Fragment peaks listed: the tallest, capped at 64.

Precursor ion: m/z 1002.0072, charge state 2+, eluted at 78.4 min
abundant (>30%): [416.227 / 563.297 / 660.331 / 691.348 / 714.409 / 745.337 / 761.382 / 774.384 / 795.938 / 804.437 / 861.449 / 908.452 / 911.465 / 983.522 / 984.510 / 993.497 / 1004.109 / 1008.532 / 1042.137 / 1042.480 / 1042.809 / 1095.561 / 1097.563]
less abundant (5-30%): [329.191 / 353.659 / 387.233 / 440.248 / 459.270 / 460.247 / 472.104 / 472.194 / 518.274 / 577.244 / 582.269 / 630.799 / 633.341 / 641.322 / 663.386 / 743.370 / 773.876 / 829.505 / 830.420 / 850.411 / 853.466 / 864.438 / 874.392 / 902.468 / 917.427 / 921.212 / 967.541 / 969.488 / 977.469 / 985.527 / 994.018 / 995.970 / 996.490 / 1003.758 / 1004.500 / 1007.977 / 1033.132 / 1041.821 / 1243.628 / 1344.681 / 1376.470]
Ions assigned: y3 (329.191) | y4 (416.227) | y5 (563.297) | y7 (691.348) | y8 (804.437) | y9 (861.449) | y10 (1008.532) | y11 (1095.561) | b6 (660.331) | b7 (761.382) | b8 (908.452) | y16-H2O++ (864.438) | b5-H2O (440.248) | b7-H2O (743.370) | b9-H2O (977.469) | prec-NH3++ (993.497)
What it could be:
#1 VASSLW[Oxidation]TFSFGLGAFSGPR (75%)
Neutral mass: 2002.000 Da

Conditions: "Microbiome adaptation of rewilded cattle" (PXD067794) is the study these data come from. The sample is from Bos taurus. The sample: material: feces; setting: rewilded free-ranging herd, forest and coastal foraging; extract: microbial cell protein, in-gel tryptic digest. The proteins underwent trypsin digestion. Analysis was carried out on timsTOF Pro.